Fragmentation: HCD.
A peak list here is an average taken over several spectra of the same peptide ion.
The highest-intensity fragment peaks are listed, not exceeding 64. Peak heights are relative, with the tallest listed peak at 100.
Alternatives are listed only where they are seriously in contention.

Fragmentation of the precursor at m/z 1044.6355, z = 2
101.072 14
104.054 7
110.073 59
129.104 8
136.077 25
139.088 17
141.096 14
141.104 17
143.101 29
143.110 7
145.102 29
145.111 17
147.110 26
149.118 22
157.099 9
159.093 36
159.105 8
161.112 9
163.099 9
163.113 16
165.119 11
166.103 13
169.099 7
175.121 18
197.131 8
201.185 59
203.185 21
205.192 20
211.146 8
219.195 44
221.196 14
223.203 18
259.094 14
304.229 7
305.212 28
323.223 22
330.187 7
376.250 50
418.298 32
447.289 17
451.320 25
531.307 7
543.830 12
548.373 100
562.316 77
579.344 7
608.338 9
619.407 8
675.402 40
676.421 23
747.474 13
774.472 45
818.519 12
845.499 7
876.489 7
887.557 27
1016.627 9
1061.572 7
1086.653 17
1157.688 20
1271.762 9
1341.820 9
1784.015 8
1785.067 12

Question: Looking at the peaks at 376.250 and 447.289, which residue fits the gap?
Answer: A difference of 71.039 is observed; it matches alanine (A), residue mass 71.037.

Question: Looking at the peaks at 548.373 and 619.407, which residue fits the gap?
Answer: Gap 71.034: alanine (A), residue mass 71.037.

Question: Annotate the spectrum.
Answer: 451.320 y1, 548.373 y2, 619.407 y3, 747.474 y5, 818.519 y6, 376.250 b1, 447.289 b2, 562.316 b3, 675.402 b4, 774.472 b5, 887.557 b6, 1086.653 b8, 1157.688 b9, 1341.820 b11, 101.072 Imm-Q, 305.212 whole tag

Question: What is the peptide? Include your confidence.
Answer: (itraq8)-AADIVLQAAIAAGAPK(itraq8)
Match confidence: 0.99

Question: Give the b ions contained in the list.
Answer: b1, b2, b3, b4, b5, b6, b8, b9 and b11.

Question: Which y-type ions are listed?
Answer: y1, y2, y3, y5 and y6.